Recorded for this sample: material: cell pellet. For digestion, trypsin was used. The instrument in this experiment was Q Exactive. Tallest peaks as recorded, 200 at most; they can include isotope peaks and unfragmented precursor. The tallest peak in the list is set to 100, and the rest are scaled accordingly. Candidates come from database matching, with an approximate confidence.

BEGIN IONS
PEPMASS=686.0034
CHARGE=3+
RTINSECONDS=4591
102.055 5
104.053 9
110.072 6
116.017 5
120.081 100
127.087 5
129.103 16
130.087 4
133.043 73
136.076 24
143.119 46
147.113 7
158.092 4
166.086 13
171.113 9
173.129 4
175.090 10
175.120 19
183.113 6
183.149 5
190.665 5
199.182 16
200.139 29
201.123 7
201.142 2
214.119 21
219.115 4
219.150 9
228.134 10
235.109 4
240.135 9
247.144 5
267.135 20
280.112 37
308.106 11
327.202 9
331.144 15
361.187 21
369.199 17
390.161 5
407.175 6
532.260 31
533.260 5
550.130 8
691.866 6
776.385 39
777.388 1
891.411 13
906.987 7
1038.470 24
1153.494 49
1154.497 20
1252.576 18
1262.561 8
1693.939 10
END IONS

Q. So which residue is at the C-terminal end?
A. The residue is arginine (R).

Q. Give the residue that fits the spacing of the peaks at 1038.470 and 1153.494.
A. Difference 115.024, in line with aspartate (D) (residue mass 115.027).

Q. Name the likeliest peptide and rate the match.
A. GLC(cam)FVNLVDFDMLYGHR
P(correct): 99%

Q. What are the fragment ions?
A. imm(M) = 104.053, imm(H) = 110.072, imm(F) = 120.081, imm(C(cam)) = 133.043, imm(Y) = 136.076, a_2 = 143.119, y_1-NH3 = 158.092, b_2 = 171.113, y_1 = 175.120, internal NL-CO = 200.139, internal NL-CO 13C = 201.142, internal VN = 214.119, internal FV-CO = 219.150, internal NL = 228.134, internal FV = 247.144, internal C(cam)F-CO = 280.112, internal C(cam)F = 308.106, internal VNL = 327.202, b_3 = 331.144, internal FVN = 361.187, y_3 = 369.199, internal C(cam)FV = 407.175, y_4 = 532.260, y_4 13C = 533.260, y_6 = 776.385, y_6 13C = 777.388, y_7 = 891.411, y_8 = 1038.470, y_9 = 1153.494, y_9 13C = 1154.497, y_10 = 1252.576, b_11-H2O = 1262.561

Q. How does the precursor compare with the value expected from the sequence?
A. By calculation the m/z is 685.9975, which means an error of +8.6 ppm.

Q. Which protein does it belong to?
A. Phosphopentomutase (deoB, A0AAE6M909, Treponema phagedenis), residues 272 to 288.